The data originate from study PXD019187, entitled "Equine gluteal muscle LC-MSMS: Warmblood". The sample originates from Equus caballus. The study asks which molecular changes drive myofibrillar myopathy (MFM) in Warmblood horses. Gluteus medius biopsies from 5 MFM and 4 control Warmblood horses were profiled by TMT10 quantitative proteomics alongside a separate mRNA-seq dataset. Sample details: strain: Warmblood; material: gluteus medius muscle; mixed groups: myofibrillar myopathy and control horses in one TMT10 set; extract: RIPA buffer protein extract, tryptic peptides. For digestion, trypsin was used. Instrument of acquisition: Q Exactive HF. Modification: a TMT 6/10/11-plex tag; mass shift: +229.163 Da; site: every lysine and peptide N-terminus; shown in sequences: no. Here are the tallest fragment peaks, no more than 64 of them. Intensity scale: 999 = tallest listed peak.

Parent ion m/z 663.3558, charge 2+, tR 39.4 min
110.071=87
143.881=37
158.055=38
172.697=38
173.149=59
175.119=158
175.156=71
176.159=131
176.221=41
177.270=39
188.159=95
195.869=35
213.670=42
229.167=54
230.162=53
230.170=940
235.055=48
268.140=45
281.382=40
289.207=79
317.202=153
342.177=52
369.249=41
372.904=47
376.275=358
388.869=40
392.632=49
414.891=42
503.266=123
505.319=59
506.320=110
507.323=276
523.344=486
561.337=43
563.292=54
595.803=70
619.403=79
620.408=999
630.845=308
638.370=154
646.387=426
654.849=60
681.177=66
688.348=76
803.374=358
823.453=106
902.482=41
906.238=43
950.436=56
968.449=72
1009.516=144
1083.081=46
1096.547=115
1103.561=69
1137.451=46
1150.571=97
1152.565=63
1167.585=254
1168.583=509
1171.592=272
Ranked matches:
1) SGEGQDFK - 99%
Molecular formula: C52[13C]8H94N12[15N]2O19
Calculated monoisotopic mass: 1324.7029 Da
Mass error: -4.4 ppm
Bond coverage: 5 of 7
Protein: Cardiomyopathy-associated protein 5 (CMYA5, A0A3Q2HGQ7)
Matched peaks:
tag ion: 230.170
y2: 523.344
y1: 376.275
b6: 803.374
y3: 638.370
b1: 317.202
y7: 1009.516
b3: 503.266
y2-NH3: 506.320
y5: 823.453
a1: 289.207
b5: 688.348
precursor-NH3 2+: 654.849
b7: 950.436